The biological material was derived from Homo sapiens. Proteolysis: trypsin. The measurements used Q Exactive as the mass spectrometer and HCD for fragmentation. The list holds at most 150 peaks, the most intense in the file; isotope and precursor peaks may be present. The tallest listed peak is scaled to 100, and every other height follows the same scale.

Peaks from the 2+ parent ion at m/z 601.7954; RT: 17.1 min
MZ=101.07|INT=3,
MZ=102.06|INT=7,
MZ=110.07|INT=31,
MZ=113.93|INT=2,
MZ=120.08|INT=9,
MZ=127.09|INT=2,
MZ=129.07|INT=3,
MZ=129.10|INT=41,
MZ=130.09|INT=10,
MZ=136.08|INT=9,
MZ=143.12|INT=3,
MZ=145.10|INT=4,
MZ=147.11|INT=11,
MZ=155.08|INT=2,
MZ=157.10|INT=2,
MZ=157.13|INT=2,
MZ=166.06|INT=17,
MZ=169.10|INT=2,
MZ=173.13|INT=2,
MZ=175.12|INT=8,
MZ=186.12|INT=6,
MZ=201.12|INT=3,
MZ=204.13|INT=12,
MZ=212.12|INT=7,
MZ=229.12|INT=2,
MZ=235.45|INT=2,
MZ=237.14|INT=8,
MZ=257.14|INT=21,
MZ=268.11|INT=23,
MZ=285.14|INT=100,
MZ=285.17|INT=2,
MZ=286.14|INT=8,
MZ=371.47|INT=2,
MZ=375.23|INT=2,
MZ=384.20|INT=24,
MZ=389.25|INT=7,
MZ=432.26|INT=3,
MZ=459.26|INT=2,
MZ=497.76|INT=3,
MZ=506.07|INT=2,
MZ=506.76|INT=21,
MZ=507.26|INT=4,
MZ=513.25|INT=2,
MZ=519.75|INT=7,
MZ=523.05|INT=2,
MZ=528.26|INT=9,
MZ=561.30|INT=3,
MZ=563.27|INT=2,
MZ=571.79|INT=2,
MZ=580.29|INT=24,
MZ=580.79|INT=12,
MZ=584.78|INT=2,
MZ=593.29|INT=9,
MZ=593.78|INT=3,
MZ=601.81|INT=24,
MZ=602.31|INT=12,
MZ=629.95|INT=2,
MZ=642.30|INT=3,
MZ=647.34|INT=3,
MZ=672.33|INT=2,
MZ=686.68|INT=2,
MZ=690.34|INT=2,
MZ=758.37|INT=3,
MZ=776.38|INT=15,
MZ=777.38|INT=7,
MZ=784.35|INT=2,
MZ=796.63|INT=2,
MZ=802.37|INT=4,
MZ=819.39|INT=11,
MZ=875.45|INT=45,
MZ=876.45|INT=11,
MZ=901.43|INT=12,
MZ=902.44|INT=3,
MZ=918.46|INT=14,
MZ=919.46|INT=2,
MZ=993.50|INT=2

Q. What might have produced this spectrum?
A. FHVEEEGK[Carbamyl]GK
Posterior probability: 90%

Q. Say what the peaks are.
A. 147.11 = y1 | 204.13 = y2 | 375.23 = y3 | 432.26 = y4 | 561.30 = y5 | 690.34 = y6 | 819.39 = y7 | 918.46 = y8 | 528.26 = y9++ | 285.14 = b2 | 384.20 = b3 | 513.25 = b4 | 642.30 = b5 | 129.10 = y1-H2O | 130.09 = y1-NH3 | 186.12 = y2-H2O | 672.33 = y6-H2O | 802.37 = y7-NH3 | 901.43 = y8-NH3 | 519.75 = y9-NH3++ | 257.14 = a2 | 593.29 = parent-NH3++ | 201.12 = int. VE-CO | 229.12 = int. VE | 237.14 = int. HV | 102.06 = immonium E | 110.07 = immonium H | 120.08 = immonium F | 286.14 = b2 isotope | 593.78 = parent-NH3++ isotope | 902.44 = y8-NH3 isotope | 919.46 = y8 isotope